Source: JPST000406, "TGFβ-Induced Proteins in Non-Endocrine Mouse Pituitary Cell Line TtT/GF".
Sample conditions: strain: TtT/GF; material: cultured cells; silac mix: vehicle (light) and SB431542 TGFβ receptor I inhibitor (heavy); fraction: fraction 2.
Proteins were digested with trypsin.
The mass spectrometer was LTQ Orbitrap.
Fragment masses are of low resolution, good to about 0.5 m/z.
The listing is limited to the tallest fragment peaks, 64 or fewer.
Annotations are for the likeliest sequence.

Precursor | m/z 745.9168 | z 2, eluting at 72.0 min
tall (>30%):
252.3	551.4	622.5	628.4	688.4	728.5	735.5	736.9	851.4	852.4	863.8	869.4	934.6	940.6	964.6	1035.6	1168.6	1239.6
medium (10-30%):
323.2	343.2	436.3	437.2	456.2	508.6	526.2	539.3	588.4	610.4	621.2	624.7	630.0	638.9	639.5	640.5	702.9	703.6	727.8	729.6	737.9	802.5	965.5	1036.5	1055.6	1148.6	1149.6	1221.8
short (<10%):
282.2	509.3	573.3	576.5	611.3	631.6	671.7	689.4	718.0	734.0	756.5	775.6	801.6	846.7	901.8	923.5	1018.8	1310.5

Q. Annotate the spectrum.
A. y2 252.3, y3 323.2, y4 436.3, y5 551.4, y6 622.5, y7 735.5, y9 934.6, y10 1035.6, y11 1148.6, y12²⁺ 638.9, b3 343.2, b4 456.2, b6 628.4, b7 756.5, b8 869.4, b9 940.6, b10 1055.6, b11 1168.6, b12 1239.6, y10-H2O²⁺ 509.3, b5-H2O 539.3, b6-H2O 610.4, b9-NH3 923.5, p-H2O²⁺ 736.9, y10 M+1 1036.5, y11 M+1 1149.6

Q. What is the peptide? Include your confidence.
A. VDQLTAQLADLAAR(+6.02)
Chance of being right: 0.99
Other contenders: nothing close

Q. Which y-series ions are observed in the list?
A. y2, y3, y4, y5, y6, y7, y9, y10, y11 and y12.

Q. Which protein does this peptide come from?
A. Vinculin (Vcl, Q64727), residues 548 to 561.